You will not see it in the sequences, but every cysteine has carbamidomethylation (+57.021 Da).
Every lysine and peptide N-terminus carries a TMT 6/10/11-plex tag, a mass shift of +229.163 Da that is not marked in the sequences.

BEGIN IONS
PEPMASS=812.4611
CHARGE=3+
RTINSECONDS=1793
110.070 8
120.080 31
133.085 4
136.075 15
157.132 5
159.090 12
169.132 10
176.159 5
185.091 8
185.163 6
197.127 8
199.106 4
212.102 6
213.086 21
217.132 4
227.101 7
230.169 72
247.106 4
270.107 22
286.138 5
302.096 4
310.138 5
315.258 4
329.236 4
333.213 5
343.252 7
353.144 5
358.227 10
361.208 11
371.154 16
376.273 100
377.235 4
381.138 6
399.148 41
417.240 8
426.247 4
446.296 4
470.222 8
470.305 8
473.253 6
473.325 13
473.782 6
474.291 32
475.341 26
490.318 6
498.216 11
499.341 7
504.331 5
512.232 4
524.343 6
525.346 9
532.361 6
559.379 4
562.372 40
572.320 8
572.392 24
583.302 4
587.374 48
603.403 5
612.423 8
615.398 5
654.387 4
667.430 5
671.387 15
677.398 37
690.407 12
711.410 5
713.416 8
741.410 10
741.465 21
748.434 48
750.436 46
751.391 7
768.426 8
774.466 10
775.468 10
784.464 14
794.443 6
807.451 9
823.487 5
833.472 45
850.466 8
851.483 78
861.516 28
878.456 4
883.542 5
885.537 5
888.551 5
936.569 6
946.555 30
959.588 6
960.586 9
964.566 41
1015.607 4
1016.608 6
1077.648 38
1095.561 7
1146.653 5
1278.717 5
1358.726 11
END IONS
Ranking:
- MLIYTILPDGEVIADSVK: 99%
Modifications: only the fixed ones | Theoretical neutral mass: 2434.3799 Da | Mass error: -7.6 ppm | Share of listed intensity explained: 63% | Neutral mass: 2434.361 Da | Order taken from the database: P8-D9, G10-E11
Fragment matches: 136.075 immonium Y, 185.091 int PD-CO, 213.086 int PD, 230.169 intact tag, 270.107 int PDG, 286.138 int GEV, 302.096 int DGE, 333.213 a(1), 361.208 b(1), 376.273 y(1), 399.148 int PDGE, 446.296 a(2), 474.291 b(2), 475.341 y(2), 498.216 int PDGEV, 559.379 a(3), 562.372 y(3), 587.374 b(3), 677.398 y(4), 748.434 y(5), 750.436 b(4), 823.487 a(5), 833.472 b(5)-H2O, 851.483 b(5), 861.516 y(6), 936.569 a(6), 946.555 b(6)-H2O, 960.586 y(7), 964.566 b(6), 1077.648 b(7), 1146.653 y(9), 1358.726 y(11)
Probable co-eluting peptide: FLCTVSGTPVIETIWQK (3+), giving 490.318 b(2), 504.331 y(2), 690.407 y(3), 751.391 b(4), 850.466 b(5), 1095.561 b(8)

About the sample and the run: Proteolysis was carried out with trypsin. Fragmentation | HCD.